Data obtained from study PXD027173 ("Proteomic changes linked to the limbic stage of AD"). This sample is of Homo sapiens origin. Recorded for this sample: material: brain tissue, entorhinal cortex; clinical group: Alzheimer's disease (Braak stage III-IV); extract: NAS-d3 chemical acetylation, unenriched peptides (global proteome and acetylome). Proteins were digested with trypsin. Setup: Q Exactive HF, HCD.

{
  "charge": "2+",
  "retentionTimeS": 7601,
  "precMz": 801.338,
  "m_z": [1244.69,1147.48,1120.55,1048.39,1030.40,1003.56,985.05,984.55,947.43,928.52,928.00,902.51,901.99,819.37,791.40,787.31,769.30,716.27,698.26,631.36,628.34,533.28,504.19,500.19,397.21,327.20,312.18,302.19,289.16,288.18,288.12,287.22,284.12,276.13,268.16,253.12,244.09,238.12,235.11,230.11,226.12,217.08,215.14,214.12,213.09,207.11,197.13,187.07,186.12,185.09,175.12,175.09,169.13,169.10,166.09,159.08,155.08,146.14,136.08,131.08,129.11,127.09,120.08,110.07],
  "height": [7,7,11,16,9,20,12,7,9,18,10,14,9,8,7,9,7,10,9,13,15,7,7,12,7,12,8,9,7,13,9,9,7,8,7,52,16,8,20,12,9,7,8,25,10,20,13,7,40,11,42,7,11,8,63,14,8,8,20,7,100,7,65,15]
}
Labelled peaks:
* 166.09 = y1
* 253.12 = y2
* 1048.39 = b10
* 1147.48 = b11
* 235.11 = y2-H2O
* 213.09 = b2-H2O
* 284.12 = b3-H2O
* 500.19 = b5-H2O
* 716.27 = b7-H2O
* 787.31 = b8-H2O
* 1030.40 = b10-H2O
* 288.12 = TAD internal
* 120.08 = immonium F
Proposed sequence: ETADTDTADQVMASF (confidence 90%)
Mods: none
Formula: C65H100N16O29S
Calculated mass: 1600.6563 Da
Bond coverage: 4 of 14
Protein: Alpha-actinin-1 (ACTN1, P12814)
Protein's organism: Homo sapiens
Neutral mass: 1600.661 Da